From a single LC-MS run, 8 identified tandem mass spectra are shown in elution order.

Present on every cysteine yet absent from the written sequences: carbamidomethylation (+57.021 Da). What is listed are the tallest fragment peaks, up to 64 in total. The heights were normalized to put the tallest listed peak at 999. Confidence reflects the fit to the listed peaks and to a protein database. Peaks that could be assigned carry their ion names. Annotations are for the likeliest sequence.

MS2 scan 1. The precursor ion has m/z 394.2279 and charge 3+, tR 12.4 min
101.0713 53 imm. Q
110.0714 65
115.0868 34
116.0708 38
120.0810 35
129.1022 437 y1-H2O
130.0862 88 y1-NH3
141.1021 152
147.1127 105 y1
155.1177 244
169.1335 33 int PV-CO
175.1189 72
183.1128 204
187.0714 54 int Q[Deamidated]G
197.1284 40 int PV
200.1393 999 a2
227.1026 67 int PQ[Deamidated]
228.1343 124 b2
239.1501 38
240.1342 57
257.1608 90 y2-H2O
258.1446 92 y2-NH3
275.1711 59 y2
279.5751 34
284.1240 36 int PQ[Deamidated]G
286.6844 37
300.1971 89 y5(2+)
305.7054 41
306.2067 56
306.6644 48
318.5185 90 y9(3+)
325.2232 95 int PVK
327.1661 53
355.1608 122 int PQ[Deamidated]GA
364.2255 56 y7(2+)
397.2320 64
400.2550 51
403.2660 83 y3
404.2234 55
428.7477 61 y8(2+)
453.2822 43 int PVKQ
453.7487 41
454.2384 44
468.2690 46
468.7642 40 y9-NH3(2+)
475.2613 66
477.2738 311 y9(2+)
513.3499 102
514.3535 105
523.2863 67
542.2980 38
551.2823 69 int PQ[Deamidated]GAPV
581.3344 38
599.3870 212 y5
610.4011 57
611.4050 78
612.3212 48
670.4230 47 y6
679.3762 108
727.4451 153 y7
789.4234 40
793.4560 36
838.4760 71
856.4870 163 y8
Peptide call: NIPQ[Deamidated]GAPVKQK
Conf.: firm
Precursor mass error: +0.6 ppm
Organism: Homo sapiens

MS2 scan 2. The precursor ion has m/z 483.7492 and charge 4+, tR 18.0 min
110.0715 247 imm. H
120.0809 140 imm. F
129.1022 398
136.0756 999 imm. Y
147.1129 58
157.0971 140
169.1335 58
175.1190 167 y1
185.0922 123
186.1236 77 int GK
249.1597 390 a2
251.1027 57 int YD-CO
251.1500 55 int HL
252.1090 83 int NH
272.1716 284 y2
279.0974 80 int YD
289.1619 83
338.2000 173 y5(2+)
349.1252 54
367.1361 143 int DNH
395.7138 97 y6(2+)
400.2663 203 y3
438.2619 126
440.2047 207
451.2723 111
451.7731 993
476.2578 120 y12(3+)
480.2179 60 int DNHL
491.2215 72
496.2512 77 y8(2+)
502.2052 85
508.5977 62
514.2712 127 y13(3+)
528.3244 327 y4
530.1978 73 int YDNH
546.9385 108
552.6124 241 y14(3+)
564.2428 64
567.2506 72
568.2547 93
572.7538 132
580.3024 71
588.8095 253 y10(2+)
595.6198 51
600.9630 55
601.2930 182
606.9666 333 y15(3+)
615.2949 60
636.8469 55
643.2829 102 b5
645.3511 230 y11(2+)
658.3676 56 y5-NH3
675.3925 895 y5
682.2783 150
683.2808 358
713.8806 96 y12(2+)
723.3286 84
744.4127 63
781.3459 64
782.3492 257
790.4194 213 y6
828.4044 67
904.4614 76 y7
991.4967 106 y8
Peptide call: LYDNHLGKSNN[Deamidated]FQKPR
Conf.: firm
Precursor mass error: +1.4 ppm
Organism: Homo sapiens

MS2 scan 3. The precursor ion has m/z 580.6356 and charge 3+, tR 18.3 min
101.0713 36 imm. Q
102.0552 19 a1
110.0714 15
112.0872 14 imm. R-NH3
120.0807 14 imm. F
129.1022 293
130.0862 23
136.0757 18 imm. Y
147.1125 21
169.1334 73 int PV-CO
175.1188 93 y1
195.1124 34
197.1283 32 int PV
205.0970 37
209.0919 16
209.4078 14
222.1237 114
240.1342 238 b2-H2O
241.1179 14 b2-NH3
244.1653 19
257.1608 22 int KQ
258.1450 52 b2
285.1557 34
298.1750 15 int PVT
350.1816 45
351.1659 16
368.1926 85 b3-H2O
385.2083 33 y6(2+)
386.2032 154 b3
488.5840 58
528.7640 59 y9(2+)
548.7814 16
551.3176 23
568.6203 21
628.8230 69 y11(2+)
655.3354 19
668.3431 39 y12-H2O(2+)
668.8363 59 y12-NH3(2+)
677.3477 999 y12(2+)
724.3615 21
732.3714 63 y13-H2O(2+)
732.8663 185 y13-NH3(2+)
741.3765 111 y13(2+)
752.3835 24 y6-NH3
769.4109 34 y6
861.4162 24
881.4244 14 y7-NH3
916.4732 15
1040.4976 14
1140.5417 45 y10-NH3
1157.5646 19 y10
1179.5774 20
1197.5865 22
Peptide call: EKQPVTGTEGAFYRR via the M+1 peak
Conf.: firm
Organism: Homo sapiens

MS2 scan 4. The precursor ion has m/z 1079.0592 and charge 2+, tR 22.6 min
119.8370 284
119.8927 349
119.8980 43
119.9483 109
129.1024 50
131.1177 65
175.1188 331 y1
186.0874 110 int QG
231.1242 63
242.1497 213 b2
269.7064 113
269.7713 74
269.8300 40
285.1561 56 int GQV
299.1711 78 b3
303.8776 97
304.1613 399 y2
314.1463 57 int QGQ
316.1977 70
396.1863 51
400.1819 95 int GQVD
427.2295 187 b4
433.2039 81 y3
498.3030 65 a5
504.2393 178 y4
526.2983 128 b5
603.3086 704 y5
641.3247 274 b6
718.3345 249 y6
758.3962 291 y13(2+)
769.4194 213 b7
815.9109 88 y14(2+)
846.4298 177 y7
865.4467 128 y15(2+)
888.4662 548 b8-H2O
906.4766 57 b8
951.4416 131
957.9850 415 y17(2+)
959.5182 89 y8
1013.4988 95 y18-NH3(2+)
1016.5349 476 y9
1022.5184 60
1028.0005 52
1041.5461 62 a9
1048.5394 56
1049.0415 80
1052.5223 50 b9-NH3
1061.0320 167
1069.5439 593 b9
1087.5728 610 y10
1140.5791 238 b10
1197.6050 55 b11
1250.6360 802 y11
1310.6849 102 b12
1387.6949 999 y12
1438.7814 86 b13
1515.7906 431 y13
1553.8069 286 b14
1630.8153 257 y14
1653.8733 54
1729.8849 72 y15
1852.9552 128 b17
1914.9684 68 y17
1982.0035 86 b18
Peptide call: LQGQVDKHYAGLKDVAEER via the M+1 peak
Conf.: firm
Organism: Homo sapiens

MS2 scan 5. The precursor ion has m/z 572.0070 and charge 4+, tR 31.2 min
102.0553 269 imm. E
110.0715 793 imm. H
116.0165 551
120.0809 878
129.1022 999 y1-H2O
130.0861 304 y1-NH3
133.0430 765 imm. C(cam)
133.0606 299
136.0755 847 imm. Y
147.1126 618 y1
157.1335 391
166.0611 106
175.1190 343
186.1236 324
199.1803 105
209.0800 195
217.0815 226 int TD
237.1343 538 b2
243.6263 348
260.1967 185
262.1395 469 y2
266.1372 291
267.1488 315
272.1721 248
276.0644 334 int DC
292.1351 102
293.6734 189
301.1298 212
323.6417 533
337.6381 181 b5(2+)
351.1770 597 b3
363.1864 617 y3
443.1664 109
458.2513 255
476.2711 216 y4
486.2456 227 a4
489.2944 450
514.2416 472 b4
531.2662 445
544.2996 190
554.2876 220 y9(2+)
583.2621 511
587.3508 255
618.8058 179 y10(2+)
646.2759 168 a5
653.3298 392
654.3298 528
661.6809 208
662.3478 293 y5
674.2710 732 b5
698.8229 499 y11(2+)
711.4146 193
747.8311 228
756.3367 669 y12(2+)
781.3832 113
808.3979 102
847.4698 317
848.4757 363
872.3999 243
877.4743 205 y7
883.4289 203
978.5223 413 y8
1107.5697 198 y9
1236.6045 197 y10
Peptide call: VHNYCVDCEETSKWITDK via the M+1 peak
Conf.: firm
Organism: Homo sapiens

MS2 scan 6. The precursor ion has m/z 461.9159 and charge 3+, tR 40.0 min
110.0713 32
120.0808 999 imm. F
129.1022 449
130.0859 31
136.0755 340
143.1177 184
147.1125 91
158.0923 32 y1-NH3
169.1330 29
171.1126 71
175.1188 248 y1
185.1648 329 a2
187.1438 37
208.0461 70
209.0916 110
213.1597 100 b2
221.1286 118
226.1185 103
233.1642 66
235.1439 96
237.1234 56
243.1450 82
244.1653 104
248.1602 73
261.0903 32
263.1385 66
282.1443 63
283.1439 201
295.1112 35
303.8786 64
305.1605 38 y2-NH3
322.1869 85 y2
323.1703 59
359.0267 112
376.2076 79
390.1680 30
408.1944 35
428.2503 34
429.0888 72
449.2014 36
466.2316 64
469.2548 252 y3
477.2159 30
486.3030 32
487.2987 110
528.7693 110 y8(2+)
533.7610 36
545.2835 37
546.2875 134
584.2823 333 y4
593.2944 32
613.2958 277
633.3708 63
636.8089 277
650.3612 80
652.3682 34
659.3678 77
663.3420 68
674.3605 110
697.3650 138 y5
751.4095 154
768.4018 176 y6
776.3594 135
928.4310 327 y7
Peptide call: LVNKCALDFFR via the M+1 peak
Conf.: firm
Organism: Homo sapiens

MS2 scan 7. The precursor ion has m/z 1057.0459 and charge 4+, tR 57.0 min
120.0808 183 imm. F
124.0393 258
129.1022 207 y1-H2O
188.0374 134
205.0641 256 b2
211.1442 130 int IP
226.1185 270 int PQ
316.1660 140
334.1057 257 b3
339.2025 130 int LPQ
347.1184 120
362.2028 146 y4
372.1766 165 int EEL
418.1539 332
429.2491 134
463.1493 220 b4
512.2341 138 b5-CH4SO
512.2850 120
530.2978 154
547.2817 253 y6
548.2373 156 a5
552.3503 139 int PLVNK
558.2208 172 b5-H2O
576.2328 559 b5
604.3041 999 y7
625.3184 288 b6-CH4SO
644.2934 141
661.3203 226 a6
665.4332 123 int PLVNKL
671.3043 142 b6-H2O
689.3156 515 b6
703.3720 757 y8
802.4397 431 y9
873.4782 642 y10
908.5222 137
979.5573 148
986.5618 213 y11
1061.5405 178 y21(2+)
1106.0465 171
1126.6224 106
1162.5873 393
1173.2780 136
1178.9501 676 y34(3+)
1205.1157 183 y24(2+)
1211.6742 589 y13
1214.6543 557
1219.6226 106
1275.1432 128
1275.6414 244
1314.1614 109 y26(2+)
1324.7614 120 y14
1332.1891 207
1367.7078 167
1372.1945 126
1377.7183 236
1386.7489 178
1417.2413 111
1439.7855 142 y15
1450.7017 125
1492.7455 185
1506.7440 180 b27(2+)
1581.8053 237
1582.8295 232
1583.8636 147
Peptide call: GM[Oxidation]EELIPLVNKLQDAFSSIGQSCHLDLPQIAVVGGQSAGK via the M+2 peak
Conf.: good
Organism: Homo sapiens

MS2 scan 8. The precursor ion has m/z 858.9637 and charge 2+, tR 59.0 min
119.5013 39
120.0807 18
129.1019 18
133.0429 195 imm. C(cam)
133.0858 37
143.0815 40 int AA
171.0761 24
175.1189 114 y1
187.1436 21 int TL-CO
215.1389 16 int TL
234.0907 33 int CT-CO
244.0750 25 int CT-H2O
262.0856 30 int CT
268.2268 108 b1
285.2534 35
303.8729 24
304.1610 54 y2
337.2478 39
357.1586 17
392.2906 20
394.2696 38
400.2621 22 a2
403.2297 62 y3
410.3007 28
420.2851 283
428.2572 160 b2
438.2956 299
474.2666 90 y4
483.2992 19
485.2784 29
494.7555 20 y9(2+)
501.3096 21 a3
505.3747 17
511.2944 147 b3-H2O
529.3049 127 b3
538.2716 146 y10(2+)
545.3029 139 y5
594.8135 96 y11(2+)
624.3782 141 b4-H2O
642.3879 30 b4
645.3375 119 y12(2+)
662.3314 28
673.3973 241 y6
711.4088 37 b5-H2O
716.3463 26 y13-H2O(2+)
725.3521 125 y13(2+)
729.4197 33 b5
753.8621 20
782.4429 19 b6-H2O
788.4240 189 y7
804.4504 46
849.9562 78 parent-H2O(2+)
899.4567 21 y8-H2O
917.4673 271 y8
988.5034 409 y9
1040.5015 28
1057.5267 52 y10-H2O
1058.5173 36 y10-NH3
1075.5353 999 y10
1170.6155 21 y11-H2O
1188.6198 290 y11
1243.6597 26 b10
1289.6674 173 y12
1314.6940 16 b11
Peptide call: [Myristoyl]-GCTLSAEDKAAVER
Conf.: good
Precursor mass error: +0.0 ppm

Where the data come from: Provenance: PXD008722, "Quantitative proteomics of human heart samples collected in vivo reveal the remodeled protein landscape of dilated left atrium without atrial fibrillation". The material is from Homo sapiens. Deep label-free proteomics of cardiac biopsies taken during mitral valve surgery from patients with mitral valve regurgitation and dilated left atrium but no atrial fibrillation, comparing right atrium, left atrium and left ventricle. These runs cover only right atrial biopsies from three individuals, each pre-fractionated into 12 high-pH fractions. Experimental condition: material: right atrium biopsy; clinical group: mitral valve regurgitation; fraction: 6. Enzyme used for proteolysis: trypsin. The instrument was Q Exactive, and the fragmentation method was HCD.